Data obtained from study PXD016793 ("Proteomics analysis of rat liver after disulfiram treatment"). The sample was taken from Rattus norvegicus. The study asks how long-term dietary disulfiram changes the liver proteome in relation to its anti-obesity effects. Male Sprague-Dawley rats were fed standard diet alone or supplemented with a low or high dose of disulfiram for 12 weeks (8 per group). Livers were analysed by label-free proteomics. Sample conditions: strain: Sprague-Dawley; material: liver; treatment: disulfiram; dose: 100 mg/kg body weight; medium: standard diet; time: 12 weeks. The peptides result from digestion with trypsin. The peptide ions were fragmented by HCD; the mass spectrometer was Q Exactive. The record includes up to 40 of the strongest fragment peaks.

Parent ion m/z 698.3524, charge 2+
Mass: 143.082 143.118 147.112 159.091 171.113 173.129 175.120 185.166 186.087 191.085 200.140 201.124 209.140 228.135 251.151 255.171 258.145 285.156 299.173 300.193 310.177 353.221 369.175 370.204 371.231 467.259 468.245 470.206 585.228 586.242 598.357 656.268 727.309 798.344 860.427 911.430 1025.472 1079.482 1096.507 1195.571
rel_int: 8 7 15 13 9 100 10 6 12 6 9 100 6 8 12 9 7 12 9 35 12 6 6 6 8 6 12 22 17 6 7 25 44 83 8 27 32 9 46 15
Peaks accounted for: 143.082 = internal-AA, 143.118 = internal-VA-CO, 147.112 = y1+, 171.113 = internal-VA, 173.129 = a2+, 186.087 = internal-AN, 200.140 = internal-NL-CO, 201.124 = b2+, 228.135 = internal-NL, 285.156 = internal-VAN, 299.173 = internal-ANL, 300.193 = b3+, 310.177 = y2+, 353.221 = b4-H2O+, 371.231 = b4+, 467.259 = b5-H2O+, 468.245 = b5-NH3+, 470.206 = y3+, 585.228 = y4+, 598.357 = b6+, 656.268 = y5+, 727.309 = y6+, 798.344 = y7+, 911.430 = y8+, 1025.472 = y9+, 1079.482 = y10-NH3+, 1096.507 = y10+, 1195.571 = y11+
Putative peptide: SLVANLAAAN[Deamidated]C[Carbamidomethyl]YK
Match confidence: confident, 99%
PTMs: deamidation on N10 and carbamidomethylation on C11
Mass error: +2.8 ppm
Matched intensity: 88%
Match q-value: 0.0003
Measured neutral mass: 1394.690 Da